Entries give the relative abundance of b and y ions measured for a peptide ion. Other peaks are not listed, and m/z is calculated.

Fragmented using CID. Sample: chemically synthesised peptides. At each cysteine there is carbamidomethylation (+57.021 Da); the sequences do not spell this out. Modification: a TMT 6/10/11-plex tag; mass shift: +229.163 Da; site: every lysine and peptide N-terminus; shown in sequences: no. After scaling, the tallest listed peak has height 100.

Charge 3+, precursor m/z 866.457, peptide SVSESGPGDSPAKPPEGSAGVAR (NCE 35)
> 317.202/1 (b1)
> 416.271/2 (b2)
> 470.746/3 (y10++)
> 473.283/1 (y5)
> 503.303/2 (b3)
> 617.337/8 (y7)
> 632.345/7 (b4)
> 649.375/5 (y11++)
> 684.893/3 (y12++)
> 719.377/4 (b5)
> 733.420/14 (y13++)
> 746.379/1 (y8)
> 776.399/100 (b6)
> 829.443/58 (b13++)
> 834.449/6 (y15++)
> 843.432/6 (y9)
> 911.486/4 (y17++)
> 940.485/43 (y10)
> 983.513/7 (y19++)
> 991.018/5 (b16++)
> 1045.500/41 (b9)
> 1091.551/5 (y21++)
> 1132.532/4 (b10)
> 1141.085/4 (y22++)
> 1176.608/2 (b21++)
> 1212.126/5 (b22++)
> 1297.743/2 (y11)
> 1300.622/3 (b12)
> 1657.880/2 (b13)

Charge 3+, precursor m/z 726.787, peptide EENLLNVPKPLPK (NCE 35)
> 359.213/5 (b1)
> 376.276/5 (y1)
> 473.328/67 (y2)
> 488.255/8 (b2)
> 520.865/9 (y5++)
> 569.392/100 (y6++)
> 586.413/2 (y3)
> 602.298/16 (b3)
> 618.926/28 (y7++)
> 675.947/17 (y8++)
> 683.465/79 (y4)
> 715.382/28 (b4)
> 732.489/2 (y9++)
> 748.448/95 (b9++)
> 789.031/6 (y10++)
> 796.974/1 (b10++)
> 828.466/19 (b5)
> 846.053/12 (y11++)
> 853.516/35 (b11++)
> 902.043/2 (b12++)
> 910.574/9 (y12++)
> 942.509/47 (b6)
> 1040.723/6 (y5)
> 1041.578/59 (b7)
> 1137.776/32 (y6)
> 1138.631/19 (b8)
> 1236.844/1 (y7)
> 1495.888/1 (b9)
> 1706.025/1 (b11)

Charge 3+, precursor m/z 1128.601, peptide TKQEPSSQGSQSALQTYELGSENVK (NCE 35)
> 376.276/19 (y1)
> 408.771/1 (b3++)
> 473.292/14 (b4++)
> 475.344/7 (y2)
> 521.818/1 (b5++)
> 565.335/3 (b6++)
> 589.387/21 (y3)
> 608.851/3 (b7++)
> 672.880/9 (b8++)
> 688.476/2 (b2)
> 701.391/7 (b9++)
> 718.430/13 (y4)
> 744.907/9 (b10++)
> 805.462/26 (y5)
> 808.936/29 (b11++)
> 816.534/6 (b3)
> 840.954/2 (y13++)
> 852.452/25 (b12++)
> 862.483/93 (y6)
> 884.470/1 (y14++)
> 887.970/41 (b13++)
> 944.512/84 (b14++)
> 945.577/34 (b4)
> 948.499/2 (y15++)
> 975.567/40 (y7)
> 1008.542/44 (b15++)
> 1042.630/4 (b5)
> 1059.066/46 (b16++)
> 1084.555/6 (y18++)
> 1104.610/37 (y8)
> 1140.597/8 (b17++)
> 1205.119/58 (b18++)
> 1216.694/5 (b7)
> 1220.114/11 (y21++)
> 1261.661/100 (b19++)
> 1267.673/41 (y9)
> 1284.635/1 (y22++)
> 1290.171/35 (b20++)
> 1333.687/17 (b21++)
> 1344.752/11 (b8)
> 1348.664/2 (y23++)
> 1368.721/52 (y10)
> 1398.209/16 (b22++)
> 1401.774/9 (b9)
> 1455.230/20 (b23++)
> 1488.806/7 (b10)
> 1496.779/34 (y11)
> 1504.764/38 (b24++)
> 1527.293/2 (y24++)
> 1609.864/14 (y12)
> 1616.864/8 (b11)
> 1680.901/5 (y13)
> 1703.896/4 (b12)
> 1767.933/5 (y14)
> 1774.934/8 (b13)
> 1888.018/8 (b14)
> 1895.991/1 (y15)

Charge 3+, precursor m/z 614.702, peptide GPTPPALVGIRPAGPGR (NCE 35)
> 175.119/3 (y1)
> 229.130/2 (y5++)
> 277.656/7 (y6++)
> 287.192/19 (b1)
> 329.193/5 (y3)
> 355.706/3 (y7++)
> 386.215/6 (y4)
> 412.248/1 (y8++)
> 440.759/17 (y9++)
> 457.252/9 (y5)
> 485.292/44 (b3)
> 490.293/7 (y10++)
> 546.835/5 (y11++)
> 554.305/81 (y6)
> 582.345/6 (b4)
> 630.880/16 (y13++)
> 644.901/38 (b11++)
> 679.398/35 (b5)
> 693.427/22 (b12++)
> 710.406/3 (y7)
> 728.945/21 (b13++)
> 729.931/11 (y15++)
> 750.435/51 (b6)
> 757.456/18 (b14++)
> 778.457/100 (y16++)
> 805.983/4 (b15++)
> 823.490/3 (y8)
> 834.493/84 (b16++)
> 863.519/97 (b7)
> 880.511/4 (y9)
> 962.587/29 (b8)
> 979.580/2 (y10)
> 1019.609/8 (b9)
> 1132.693/2 (b10)

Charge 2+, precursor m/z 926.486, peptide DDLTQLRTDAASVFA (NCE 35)
> 345.197/11 (b1)
> 460.224/38 (b2)
> 536.303/5 (b7++)
> 565.298/1 (y6)
> 573.308/8 (b3)
> 586.827/3 (b8++)
> 644.341/100 (b9++)
> 674.356/6 (b4)
> 679.859/10 (b10++)
> 680.325/5 (y7)
> 696.878/2 (y13++)
> 715.378/18 (b11++)
> 754.391/1 (y14++)
> 758.894/82 (b12++)
> 781.373/2 (y8)
> 802.414/16 (b5)
> 808.428/62 (b13++)
> 881.962/82 (b14++)
> 915.498/5 (b6)
> 937.474/6 (y9)
> 1050.558/7 (y10)
> 1071.600/4 (b7)
> 1172.647/2 (b8)
> 1178.616/6 (y11)
> 1279.664/10 (y12)
> 1287.674/8 (b9)
> 1358.711/2 (b10)
> 1392.748/33 (y13)
> 1429.748/4 (b11)
> 1507.775/11 (y14)
> 1516.781/3 (b12)
> 1615.849/4 (b13)

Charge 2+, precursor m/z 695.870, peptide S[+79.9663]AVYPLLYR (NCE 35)
> 331.205/1 (y5++)
> 338.182/10 (y2)
> 397.169/28 (b1)
> 451.266/12 (y3)
> 468.206/5 (b2)
> 564.350/4 (y4)
> 567.274/48 (b3)
> 661.403/99 (y5)
> 730.337/63 (b4)
> 824.466/100 (y6)
> 827.390/1 (b5)
> 923.535/34 (y7)
> 940.474/18 (b6)
> 994.572/80 (y8)
> 1053.558/15 (b7)
> 1216.622/10 (b8)

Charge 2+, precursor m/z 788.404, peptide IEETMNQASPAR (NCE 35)
> 315.172/14 (y6++)
> 343.254/30 (b1)
> 430.241/11 (y4)
> 472.297/34 (b2)
> 501.278/10 (y5)
> 601.339/37 (b3)
> 629.337/10 (y6)
> 702.387/20 (b4)
> 743.379/16 (y7)
> 833.428/18 (b5)
> 874.420/18 (y8)
> 947.471/17 (b6)
> 975.468/45 (y9)
> 1075.529/20 (b7)
> 1104.510/43 (y10)
> 1146.566/24 (b8)
> 1233.553/4 (y11)
> 1233.598/100 (b9)
> 1401.688/18 (b11)

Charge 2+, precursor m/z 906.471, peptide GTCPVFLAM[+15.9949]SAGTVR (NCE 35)
> 274.187/4 (y2)
> 287.192/9 (b1)
> 375.235/4 (y3)
> 388.239/32 (b2)
> 432.257/9 (y4)
> 503.294/36 (y5)
> 548.270/92 (b3)
> 584.313/2 (y11++)
> 590.326/21 (y6)
> 632.840/2 (y12++)
> 645.323/11 (b4)
> 712.855/6 (y13++)
> 737.361/13 (y7)
> 744.391/100 (b5)
> 763.379/2 (y14++)
> 808.398/28 (y8)
> 891.460/68 (b6)
> 921.482/23 (y9)
> 1004.544/87 (b7)
> 1068.551/34 (y10)
> 1075.581/55 (b8)
> 1167.619/2 (y11)
> 1222.616/19 (b9)
> 1264.672/79 (y12)
> 1309.648/11 (b10)
> 1380.685/13 (b11)
> 1424.703/26 (y13)
> 1437.707/6 (b12)
> 1525.750/13 (y14)
> 1538.754/11 (b13)
> 1637.823/15 (b14)